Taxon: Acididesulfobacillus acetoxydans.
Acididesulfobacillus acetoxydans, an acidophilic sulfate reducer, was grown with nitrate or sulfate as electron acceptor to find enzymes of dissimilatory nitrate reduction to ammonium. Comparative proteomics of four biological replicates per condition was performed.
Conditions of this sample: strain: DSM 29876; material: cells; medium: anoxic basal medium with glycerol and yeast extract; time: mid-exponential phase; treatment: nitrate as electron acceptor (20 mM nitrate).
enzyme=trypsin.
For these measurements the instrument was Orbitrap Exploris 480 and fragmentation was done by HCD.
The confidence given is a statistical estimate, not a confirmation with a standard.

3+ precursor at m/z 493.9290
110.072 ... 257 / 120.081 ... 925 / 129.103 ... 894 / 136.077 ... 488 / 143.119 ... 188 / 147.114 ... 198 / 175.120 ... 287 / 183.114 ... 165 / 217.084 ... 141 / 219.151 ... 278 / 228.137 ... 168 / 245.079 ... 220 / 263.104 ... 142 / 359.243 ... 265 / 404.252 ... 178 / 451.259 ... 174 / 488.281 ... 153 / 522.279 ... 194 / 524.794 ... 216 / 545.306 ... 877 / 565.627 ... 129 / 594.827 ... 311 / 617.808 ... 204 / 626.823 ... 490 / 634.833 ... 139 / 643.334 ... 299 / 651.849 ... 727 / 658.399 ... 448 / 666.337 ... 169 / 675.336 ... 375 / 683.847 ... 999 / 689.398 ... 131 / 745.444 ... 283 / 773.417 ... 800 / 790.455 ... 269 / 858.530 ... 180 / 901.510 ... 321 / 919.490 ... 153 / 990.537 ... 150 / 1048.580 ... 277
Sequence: INGM(ox)FKDIGEALR
Chance of being right: 0.99
Modifications: oxidation on M4; Molecular formula: C64H106N18O20S; Theoretical neutral mass: 1478.7551 Da; Explained intensity: 60%; Cleavages seen: 10 of 12; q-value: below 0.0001; Species: Acididesulfobacillus acetoxydans
Fragment matches: 120.08 (immonium F) | 175.12 (y1) | 228.14 (b2) | 359.24 (y3) | 451.26 (y8²⁺) | 488.28 (y4) | 524.79 (y9²⁺) | 545.31 (y5) | 594.83 (y11-CH4SO²⁺) | 617.81 (y11-H2O²⁺) | 626.82 (y11²⁺) | 651.85 (y12-CH4SO²⁺) | 658.40 (y6) | 675.34 (y12-NH3²⁺) | 683.85 (y12²⁺) | 773.42 (y7) | 901.51 (y8) | 1048.58 (y9)